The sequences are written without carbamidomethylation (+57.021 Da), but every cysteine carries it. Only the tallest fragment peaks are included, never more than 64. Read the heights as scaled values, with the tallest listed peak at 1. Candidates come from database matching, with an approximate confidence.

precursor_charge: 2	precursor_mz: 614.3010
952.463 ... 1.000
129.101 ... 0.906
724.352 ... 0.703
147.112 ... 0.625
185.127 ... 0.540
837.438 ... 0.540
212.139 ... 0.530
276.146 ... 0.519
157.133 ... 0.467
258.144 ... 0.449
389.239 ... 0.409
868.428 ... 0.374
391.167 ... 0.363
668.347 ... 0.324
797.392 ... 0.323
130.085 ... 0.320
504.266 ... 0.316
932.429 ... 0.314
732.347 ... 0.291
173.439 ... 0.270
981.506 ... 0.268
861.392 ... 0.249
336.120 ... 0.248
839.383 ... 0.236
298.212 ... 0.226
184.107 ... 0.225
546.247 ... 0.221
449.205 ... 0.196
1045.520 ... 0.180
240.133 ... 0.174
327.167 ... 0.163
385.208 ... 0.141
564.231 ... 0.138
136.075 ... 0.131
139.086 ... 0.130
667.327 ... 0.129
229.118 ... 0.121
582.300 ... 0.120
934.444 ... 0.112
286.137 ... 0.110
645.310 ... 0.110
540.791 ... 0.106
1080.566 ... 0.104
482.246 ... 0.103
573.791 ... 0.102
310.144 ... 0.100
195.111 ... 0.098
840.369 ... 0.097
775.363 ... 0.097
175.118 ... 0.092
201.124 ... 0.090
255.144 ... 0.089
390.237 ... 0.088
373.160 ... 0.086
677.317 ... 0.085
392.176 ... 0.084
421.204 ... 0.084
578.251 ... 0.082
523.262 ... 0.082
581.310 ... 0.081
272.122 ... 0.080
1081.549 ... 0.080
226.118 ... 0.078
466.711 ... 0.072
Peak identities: y(1)-H2O (129.101), y(1)-NH3 (130.085), Y immonium (136.075), y(1) (147.112), b(2)-CH4SO (212.139), y(2)-H2O (258.144), b(3)-CH4SO (327.167), int. GYD (336.120), b(3)-H2O (373.160), y(3) (389.239), b(3) (391.167), int. DLGY (449.205), y(4) (504.266), y(9)(2+) (540.791), p-CH4SO(2+) (582.300), y(5) (667.327), y(6) (724.352), b(7)-CH4SO (775.363), y(7) (837.438), b(8)-H2O (934.444), b(8) (952.463), y(9) (1080.566)
Call: M[Oxidation]KDLGYDLEK
Estimated confidence: near certain, 99%
Modified residues: oxidation on M1; Precursor mass error: +1.8 ppm; Matched intensity: 50%; Cleavages seen: 8 of 9; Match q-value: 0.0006; Source protein: DNA-directed RNA polymerase subunit alpha (rpoA, Q8RE44); Protein positions: 312-321; Taxon: Fusobacterium nucleatum; Residues whose order the peaks leave open: K2-D3

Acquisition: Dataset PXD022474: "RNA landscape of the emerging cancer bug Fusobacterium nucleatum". Material from Fusobacterium nucleatum subsp. nucleatum ATCC 23726 was analysed. Experimental condition: strain: ATCC 23726. The peptides result from digestion with trypsin. Instrument: Orbitrap Fusion (fragmentation by HCD).